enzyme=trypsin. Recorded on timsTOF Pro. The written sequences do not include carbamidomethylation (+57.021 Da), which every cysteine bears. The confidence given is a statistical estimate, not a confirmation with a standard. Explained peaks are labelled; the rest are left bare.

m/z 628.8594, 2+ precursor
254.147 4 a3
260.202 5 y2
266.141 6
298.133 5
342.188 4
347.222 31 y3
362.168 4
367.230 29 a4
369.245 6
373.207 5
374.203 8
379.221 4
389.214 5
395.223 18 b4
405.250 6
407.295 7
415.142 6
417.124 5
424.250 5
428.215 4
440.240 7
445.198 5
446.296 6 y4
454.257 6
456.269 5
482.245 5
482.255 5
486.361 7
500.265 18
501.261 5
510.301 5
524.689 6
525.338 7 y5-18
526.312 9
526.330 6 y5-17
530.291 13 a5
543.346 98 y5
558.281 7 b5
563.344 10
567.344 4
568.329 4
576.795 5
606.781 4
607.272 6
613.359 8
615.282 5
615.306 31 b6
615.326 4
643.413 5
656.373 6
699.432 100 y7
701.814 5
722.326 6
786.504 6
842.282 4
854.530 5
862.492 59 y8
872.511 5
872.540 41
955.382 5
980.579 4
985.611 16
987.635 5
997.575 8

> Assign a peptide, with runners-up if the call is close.
1. [-17.0265]-QGLLYGVPVSLK (confidence 99%)
Likely also present: LGTLSALDILIK/2 at m/z 628.89, with y4 = 486.361 | y8 = 872.540 | y9 = 985.611 | b10 = 997.575